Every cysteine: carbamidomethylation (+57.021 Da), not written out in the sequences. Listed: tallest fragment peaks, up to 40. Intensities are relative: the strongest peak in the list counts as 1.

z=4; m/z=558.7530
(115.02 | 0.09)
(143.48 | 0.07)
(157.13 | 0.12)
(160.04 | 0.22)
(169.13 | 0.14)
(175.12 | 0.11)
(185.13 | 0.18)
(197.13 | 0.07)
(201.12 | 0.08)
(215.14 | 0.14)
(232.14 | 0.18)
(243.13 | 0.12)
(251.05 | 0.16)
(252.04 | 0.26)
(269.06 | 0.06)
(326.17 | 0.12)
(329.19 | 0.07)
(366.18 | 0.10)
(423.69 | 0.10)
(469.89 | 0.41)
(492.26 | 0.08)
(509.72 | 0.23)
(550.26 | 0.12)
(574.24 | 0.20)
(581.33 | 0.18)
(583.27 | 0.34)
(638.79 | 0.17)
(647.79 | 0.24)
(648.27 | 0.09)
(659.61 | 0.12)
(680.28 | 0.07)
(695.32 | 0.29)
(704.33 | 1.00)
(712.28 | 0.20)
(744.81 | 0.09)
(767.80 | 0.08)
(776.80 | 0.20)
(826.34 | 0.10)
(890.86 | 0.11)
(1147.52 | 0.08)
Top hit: LAAPVEVEEM(ox)EGDN(deam)NRNDGR
Confidence in the match: 0.80
Competing matches: LAAPVEVEEM(ox)EGDNNRN(deam)DGR - 0.10; LAAPVEVEEM(ox)EGDNN(deam)RNDGR - 0.10
The fragments leave the site open.
From protein: Condensin complex subunit dpy-26 (dpy-26, G5EGE9) | Location: 665-684 | Species: Caenorhabditis elegans
Ion assignments (top candidate):
mz,ion
175.12,y1
232.14,y2
366.18,y6^2
423.69,y7^2
509.72,y9^2
574.24,y10^2
712.28,y12^2
776.80,y13^2
826.34,y14^2
890.86,y15^2
659.61,y17^3
185.13,b2
581.33,b6
680.28,y12-CH4SO^2
744.81,y13-CH4SO^2
767.80,y13-H2O^2
157.13,a2
326.17,int(PVE)

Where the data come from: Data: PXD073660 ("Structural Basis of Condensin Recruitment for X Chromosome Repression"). Sample organism: Caenorhabditis elegans. Proteins were cut into peptides with trypsin. The instrument was Orbitrap Ascend.